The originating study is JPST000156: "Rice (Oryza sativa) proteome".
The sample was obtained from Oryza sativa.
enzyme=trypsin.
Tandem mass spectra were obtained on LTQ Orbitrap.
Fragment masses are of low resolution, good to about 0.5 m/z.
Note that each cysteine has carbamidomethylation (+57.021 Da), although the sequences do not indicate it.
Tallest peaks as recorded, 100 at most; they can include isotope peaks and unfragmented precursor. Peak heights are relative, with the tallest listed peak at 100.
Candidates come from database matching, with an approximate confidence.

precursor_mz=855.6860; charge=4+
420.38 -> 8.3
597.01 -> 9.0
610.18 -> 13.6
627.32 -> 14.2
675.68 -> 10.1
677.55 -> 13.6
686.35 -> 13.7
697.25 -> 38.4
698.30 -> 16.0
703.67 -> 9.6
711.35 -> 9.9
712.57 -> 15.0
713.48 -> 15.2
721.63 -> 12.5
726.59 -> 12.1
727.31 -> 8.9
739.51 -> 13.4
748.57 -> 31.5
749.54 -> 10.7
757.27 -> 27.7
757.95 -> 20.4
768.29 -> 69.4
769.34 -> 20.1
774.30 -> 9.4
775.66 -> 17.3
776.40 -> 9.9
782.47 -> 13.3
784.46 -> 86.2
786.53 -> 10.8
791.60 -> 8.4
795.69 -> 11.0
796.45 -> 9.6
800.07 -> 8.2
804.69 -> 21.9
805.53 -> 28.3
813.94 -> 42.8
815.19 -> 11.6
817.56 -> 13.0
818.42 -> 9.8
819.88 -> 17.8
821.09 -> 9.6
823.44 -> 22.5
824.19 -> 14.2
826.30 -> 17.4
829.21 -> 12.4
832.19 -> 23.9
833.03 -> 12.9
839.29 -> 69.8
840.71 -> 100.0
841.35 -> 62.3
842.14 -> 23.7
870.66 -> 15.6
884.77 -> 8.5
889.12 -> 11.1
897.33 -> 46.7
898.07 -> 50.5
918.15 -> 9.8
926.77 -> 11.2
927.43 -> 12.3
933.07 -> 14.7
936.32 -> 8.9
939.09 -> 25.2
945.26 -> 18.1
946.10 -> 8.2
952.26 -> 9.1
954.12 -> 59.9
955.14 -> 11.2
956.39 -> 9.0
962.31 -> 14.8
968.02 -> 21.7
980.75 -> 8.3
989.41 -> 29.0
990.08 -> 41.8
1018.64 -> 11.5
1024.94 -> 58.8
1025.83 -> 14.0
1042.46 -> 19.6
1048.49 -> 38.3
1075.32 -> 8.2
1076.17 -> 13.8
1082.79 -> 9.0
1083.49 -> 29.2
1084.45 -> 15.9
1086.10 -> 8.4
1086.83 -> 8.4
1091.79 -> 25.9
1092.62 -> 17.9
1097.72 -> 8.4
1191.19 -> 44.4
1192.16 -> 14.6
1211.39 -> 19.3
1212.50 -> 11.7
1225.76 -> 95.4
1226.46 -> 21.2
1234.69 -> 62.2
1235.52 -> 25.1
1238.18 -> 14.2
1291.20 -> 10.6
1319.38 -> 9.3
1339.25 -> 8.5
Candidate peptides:
#1 YNAGLSHTTPDLTAALLLNNKGDSLAASYYHK [0.99]
Modifications: none | Elemental formula: C152H235N41O49 | Calculated monoisotopic mass: 3418.7157 Da | Share of listed intensity explained: 42% | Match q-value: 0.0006 | Source protein: Mitochondrial outer membrane protein porin 2 (VDAC2, Q6L5I5) | Residues: 164-195 | Precursor neutral mass: 3418.715 Da | Residues the ladder does not order: Y1-N2, A3-H7, D11-T13, N19-K21, G22-D23, Y29-K32
Peaks accounted for:
- y4, 610.18
- y5, 697.25
- y6, 768.29
- y7, 839.29
- y8, 952.26
- y11, 1211.39
- y14++, 784.46
- y16++, 897.33
- y17++, 954.12
- y18++, 989.41
- y19++, 1024.94
- y23++, 1238.18
- y25++, 1339.25
- y30+++, 1048.49
- b10, 1042.46
- b13++, 686.35
- b16++, 813.94
- b17++, 870.66
- b23++, 1191.19
- b24++, 1234.69
- b25++, 1291.20
- b24-H2O++, 1225.76
- b9-H2O or b18++, 927.43
- y5 M+1, 698.30
- y6 M+1, 769.34
- y11 M+1, 1212.50